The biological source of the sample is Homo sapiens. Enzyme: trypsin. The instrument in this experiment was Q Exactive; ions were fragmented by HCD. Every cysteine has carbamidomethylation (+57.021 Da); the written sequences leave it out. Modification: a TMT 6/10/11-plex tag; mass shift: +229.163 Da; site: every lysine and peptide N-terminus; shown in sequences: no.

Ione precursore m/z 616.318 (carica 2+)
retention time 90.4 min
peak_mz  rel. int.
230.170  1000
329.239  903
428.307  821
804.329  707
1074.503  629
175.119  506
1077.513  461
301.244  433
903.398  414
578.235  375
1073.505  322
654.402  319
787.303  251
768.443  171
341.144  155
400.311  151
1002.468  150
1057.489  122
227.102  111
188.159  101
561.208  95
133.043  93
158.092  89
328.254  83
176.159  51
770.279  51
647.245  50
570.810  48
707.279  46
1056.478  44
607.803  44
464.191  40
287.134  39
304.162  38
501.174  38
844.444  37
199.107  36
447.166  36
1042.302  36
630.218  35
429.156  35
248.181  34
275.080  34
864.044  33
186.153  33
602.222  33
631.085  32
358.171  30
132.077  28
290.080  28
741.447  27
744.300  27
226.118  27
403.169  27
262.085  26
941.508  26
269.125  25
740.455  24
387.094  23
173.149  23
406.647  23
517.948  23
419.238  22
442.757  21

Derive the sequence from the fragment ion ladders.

Precursor (2+) at m/z 616.318: neutral mass 1230.621 Da.

Reading from the C-terminal end, the y series starts at water plus a proton (19.018):
y1 175.119: +156.101 = R
y2 304.162: +129.043 = E
y3 464.191: +160.029 = C(+57.02)
y4 578.235: +114.044 = N
y5 707.279: +129.044 = E
y6 804.329: +97.050 = P
y7 903.398: +99.069 = V
Subtracting the last y ion from MH+: 328.23 = V with the terminal +229.16

Starting from a proton (1.007), the b series reads from the N-terminus:
b1 329.239: +328.232 = V with the terminal +229.16
b2 428.307: +99.068 = V
b4 654.402: +226.095 = perhaps E + P (order unknown)
b5 768.443: +114.041 = N
What is left from the last b ion to MH+ less water: 445.18 = residues left unassigned

We match the spectrum to VVPENCER, calculated mass 1230.623 Da.

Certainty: 99%
Assignments: 133.043 -> C(cam) immonium, 158.092 -> y1-NH3, 175.119 -> y1, 199.107 -> internal PE-CO, 227.102 -> internal PE, 230.170 -> intact tag, 262.085 -> internal CE-CO, 275.080 -> internal NC, 287.134 -> y2-NH3, 290.080 -> internal CE, 301.244 -> a1, 304.162 -> y2, 329.239 -> b1, 341.144 -> internal PEN, 400.311 -> a2, 428.307 -> b2, 447.166 -> y3-NH3, 464.191 -> y3, 501.174 -> internal PENC, 561.208 -> y4-NH3, 578.235 -> y4, 607.803 -> precursor-NH3(2+), 630.218 -> internal PENCE, 654.402 -> b4, 707.279 -> y5, 740.455 -> a5, 768.443 -> b5, 787.303 -> y6-NH3, 804.329 -> y6, 903.398 -> y7